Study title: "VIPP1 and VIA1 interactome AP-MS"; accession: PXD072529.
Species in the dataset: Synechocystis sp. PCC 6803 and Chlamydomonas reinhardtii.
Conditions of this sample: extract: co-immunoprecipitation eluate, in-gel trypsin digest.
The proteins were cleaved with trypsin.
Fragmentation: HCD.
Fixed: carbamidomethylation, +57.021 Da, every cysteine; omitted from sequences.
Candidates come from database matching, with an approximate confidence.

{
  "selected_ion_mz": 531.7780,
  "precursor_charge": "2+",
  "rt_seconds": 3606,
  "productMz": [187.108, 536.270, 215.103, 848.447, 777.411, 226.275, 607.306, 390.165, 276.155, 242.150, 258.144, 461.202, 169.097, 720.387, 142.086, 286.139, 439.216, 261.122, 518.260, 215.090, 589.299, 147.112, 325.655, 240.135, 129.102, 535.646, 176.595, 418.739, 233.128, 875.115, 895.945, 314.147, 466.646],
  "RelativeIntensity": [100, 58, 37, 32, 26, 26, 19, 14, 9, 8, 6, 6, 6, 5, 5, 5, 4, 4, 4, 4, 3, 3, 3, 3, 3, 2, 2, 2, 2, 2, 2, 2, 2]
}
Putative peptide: DVAGLAPYEK
Reliability: confident, 99%
Other candidates: none close
PTMs: none; Precursor mass error: +2.0 ppm; Intensity explained: 86%; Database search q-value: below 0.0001; From protein: 60S ribosomal protein L36 (CHLRE_12g484050v5, A8JHU2); Location: 45-54; Organism: Chlamydomonas reinhardtii; Observed mass: 1061.541 Da
Assigned peaks: 147.112 is y1 +K; 276.155 is y2 +E; 439.216 is y3 +Y; 536.270 is y4 +P; 607.306 is y5 +A; 720.387 is y6 +L; 777.411 is y7 +G; 848.447 is y8 +A; 215.103 is b2 +DV; 286.139 is b3 +A; 129.102 is y1-H2O; 518.260 is y4-H2O; 589.299 is y5-H2O; 187.108 is a2; 258.144 is a3; 169.097 is internal AP; 233.128 is internal PY-CO; 242.150 is internal AGL; 261.122 is internal PY; 390.165 is internal PYE; 461.202 is internal APYE